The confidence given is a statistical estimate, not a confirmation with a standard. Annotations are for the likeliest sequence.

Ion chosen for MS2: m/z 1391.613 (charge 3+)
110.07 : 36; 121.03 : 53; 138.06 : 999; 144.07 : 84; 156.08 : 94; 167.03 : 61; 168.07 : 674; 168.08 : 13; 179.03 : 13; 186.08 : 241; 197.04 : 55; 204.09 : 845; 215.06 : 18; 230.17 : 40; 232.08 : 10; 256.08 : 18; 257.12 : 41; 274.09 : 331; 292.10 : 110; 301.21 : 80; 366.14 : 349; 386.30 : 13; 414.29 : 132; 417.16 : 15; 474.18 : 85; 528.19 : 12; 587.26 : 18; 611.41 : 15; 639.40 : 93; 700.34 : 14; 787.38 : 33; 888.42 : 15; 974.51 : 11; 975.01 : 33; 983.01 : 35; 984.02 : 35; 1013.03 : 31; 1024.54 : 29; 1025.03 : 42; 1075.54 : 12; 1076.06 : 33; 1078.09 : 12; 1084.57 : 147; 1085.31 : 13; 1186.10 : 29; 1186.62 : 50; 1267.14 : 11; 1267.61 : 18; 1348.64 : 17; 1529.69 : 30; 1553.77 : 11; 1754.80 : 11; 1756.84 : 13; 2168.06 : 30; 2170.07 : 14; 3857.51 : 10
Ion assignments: 110.07 -> H immonium | 138.06 -> HexNAc fragment | 144.07 -> HexNAc fragment | 156.08 -> y1 | 168.07 -> HexNAc-2H2O | 186.08 -> HexNAc-H2O | 204.09 -> HexNAc | 230.17 -> intact tag | 257.12 -> y2 | 274.09 -> NeuAc-H2O | 292.10 -> NeuAc | 301.21 -> b1 | 366.14 -> HexHexNAc | 386.30 -> a2 | 414.29 -> b2 | 417.16 -> y3 | 474.18 -> y4 | 528.19 -> Hex2HexNAc | 587.26 -> y5 | 611.41 -> a4 | 639.40 -> b4 | 700.34 -> y6 | 787.38 -> y7 | 888.42 -> y8 | 1084.57 -> Y1(2+) | 1186.10 -> Y2(2+)
Possible identities:
#1 (tmt)-ALPQPQNVTSLLGC(cam)TH carrying about 2206 Da of N-glycan of unsettled composition, taking the precursor as the M+2 isotope peak 90%

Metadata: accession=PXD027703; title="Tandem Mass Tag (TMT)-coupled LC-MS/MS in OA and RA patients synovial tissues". Sample from Homo sapiens. Experimental condition: run type: fraction series; material: synovial tissue; mixed groups: rheumatoid arthritis pools and osteoarthritis pools; extract: high pH reversed-phase peptide fraction. The digest was prepared with trypsin. Fragmentation was carried out by HCD, with Q Exactive as the instrument.